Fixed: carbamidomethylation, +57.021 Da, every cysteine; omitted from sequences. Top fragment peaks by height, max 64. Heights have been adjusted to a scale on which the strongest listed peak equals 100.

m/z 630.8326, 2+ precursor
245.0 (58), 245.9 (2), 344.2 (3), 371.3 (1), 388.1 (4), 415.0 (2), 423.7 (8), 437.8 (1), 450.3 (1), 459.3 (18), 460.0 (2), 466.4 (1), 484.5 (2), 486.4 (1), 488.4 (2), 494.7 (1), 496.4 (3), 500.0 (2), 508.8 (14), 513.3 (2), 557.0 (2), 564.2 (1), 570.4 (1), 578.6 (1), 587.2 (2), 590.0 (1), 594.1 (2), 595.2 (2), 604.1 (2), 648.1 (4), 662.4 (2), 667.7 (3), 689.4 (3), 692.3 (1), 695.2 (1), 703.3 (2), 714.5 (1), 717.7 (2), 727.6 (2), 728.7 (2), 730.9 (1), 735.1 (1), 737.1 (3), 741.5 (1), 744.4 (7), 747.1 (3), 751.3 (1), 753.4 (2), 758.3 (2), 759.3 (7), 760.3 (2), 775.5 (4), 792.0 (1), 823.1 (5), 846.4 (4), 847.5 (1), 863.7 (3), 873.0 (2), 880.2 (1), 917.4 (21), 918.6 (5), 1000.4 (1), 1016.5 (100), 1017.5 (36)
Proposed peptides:
1) RFTAADLAAVPE (confidence 0.99)
Molecular formula: C56H89N15O18 | Calculated monoisotopic mass: 1259.6510 Da | Error: -0.3 ppm | Share of listed intensity explained: 71% | Protein: Polyadenylate-binding protein, cytoplasmic and nuclear (pab1, P31209) | Location: 571-582 | Protein's organism: Schizosaccharomyces pombe | Precursor neutral mass: 1259.651 Da
Annotation: y2 (245.0); y3 (344.2); b6 (662.4); b8 (846.4); b8++ (423.7); b9 (917.4); b10 (1016.5); b10++ (508.8); b3-NH3 (388.1); b4-NH3 or b9++ (459.3); b8 isotope (847.5); b9 isotope (918.6); b10 isotope (1017.5)

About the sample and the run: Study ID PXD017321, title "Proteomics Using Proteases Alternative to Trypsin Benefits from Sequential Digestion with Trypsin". The sample was taken from Schizosaccharomyces pombe OY26. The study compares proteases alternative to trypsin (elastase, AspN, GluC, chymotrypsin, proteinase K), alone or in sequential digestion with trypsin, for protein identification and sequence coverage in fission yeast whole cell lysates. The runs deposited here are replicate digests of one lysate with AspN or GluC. Experimental condition: strain: oy26; material: whole cell lysate; extract: in-gel digest with GluC. Protease used: Glu-C. Spectra from LTQ Orbitrap Elite, fragmentation method CID. Fragment tolerance: 0.5 m/z.